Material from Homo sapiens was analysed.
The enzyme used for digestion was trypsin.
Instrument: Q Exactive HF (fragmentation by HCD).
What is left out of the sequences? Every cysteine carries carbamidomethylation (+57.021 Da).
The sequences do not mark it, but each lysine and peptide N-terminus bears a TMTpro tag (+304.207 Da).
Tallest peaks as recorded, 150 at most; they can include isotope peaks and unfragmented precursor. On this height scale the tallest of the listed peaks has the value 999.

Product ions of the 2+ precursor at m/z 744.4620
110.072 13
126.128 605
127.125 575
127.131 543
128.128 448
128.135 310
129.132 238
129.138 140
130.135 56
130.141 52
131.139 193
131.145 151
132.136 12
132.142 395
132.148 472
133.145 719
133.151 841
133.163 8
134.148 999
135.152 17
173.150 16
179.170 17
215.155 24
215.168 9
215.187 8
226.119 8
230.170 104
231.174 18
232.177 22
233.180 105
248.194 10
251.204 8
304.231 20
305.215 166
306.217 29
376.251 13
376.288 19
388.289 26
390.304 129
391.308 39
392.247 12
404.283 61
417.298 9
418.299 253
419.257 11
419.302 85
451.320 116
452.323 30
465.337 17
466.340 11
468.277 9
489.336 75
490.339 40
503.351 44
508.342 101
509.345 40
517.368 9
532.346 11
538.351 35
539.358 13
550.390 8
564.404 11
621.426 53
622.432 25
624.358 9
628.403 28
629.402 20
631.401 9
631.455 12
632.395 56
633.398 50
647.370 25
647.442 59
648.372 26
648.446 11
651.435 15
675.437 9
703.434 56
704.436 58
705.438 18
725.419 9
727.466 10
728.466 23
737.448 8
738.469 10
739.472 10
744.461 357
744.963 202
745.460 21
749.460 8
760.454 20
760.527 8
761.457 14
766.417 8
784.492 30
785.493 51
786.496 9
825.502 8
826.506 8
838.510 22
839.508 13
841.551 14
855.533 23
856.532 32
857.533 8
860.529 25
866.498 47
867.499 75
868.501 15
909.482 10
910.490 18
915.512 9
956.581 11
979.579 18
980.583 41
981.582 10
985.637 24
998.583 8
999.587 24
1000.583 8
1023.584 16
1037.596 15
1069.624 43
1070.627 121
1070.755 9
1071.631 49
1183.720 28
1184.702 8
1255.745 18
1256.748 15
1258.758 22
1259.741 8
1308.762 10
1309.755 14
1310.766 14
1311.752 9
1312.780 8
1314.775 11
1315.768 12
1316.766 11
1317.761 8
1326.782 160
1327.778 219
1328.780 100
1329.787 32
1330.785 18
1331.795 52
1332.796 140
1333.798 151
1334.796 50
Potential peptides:
#1 NLTAYR(me)K (low, 40%)
#2 something unlisted (low, 60%)
Observed mass: 1486.909 Da
Interpreted peaks: 126.128 is reporter, 127.125 is reporter, 127.131 is reporter, 128.128 is reporter, 128.135 is reporter, 129.132 is reporter, 129.138 is reporter, 130.135 is reporter, 130.141 is reporter, 131.139 is reporter, 131.145 is reporter, 132.136 is reporter, 132.142 is reporter, 132.148 is reporter, 133.145 is reporter, 133.151 is reporter, 134.148 is reporter, 135.152 is reporter, 305.215 is whole tag, 306.217 is whole tag+i, 419.257 is b1, 451.320 is y1, 452.323 is y1+i, 532.346 is b2, 621.426 is y2, 622.432 is y2+i, 704.436 is b4, 705.438 is b4+i, 744.461 is p²⁺, 744.963 is p²⁺+i, 745.460 is p²⁺+2i, 784.492 is y3, 838.510 is y4-NH3, 839.508 is y4-NH3+i, 855.533 is y4, 867.499 is b5, 868.501 is b5+i, 956.581 is y5, 1037.596 is b6